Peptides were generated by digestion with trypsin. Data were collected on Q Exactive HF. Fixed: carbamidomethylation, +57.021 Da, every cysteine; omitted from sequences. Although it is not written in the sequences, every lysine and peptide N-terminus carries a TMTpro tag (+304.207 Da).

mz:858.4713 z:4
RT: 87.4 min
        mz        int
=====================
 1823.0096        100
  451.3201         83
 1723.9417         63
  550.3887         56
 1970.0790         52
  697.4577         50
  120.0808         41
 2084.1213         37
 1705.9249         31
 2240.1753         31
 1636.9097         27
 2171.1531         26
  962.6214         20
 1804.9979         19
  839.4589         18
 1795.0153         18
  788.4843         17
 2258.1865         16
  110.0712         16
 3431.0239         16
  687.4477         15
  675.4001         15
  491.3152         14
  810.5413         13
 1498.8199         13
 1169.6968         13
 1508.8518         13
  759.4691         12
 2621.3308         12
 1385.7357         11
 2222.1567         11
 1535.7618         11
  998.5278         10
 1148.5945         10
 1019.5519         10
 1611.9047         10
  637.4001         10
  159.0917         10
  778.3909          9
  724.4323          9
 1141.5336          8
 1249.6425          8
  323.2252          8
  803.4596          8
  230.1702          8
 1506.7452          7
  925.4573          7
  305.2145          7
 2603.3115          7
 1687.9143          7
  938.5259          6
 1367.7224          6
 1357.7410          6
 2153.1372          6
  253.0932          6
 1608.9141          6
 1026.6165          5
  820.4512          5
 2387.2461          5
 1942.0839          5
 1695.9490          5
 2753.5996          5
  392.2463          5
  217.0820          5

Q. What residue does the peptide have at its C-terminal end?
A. Lysine, written K.

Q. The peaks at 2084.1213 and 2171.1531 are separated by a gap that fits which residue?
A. For a gap of 87.0318, the match is serine (S), with residue mass 87.0320.

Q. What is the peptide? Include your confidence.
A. SVPNTPLRPNQQSVFNSSFSELFVK
ID confidence: 99%

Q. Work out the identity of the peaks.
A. immonium F at 120.0808 | internal SE at 217.0820 | cleaved tag at 305.2145 | b1 at 392.2463 | y1 at 451.3201 | b2 at 491.3152 | y2 at 550.3887 | y3 at 697.4577 | b5 at 803.4596 | y4 at 810.5413 | y6 at 1026.6165 | b8 at 1169.6968 | b22²⁺ at 1367.7224 | b11 at 1508.8518 | a12 at 1608.9141 | b12 at 1636.9097 | a13 at 1695.9490 | b13-H2O at 1705.9249 | b13 at 1723.9417 | a14 at 1795.0153 | b14-H2O at 1804.9979 | b14 at 1823.0096 | a15 at 1942.0839 | b15 at 1970.0790 | b16 at 2084.1213 | b17-H2O at 2153.1372 | b17 at 2171.1531 | b18-H2O at 2240.1753 | b18 at 2258.1865 | b19-H2O at 2387.2461 | b21-H2O at 2603.3115 | b21 at 2621.3308

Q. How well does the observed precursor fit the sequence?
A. Calculation gives m/z 858.4708, hence an error of +0.6 ppm.

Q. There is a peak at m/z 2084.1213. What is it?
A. The signal at m/z 2084.1213 is annotated b16: the first 16 residues (SVPNTPLRPNQQSVFN), charge 1+.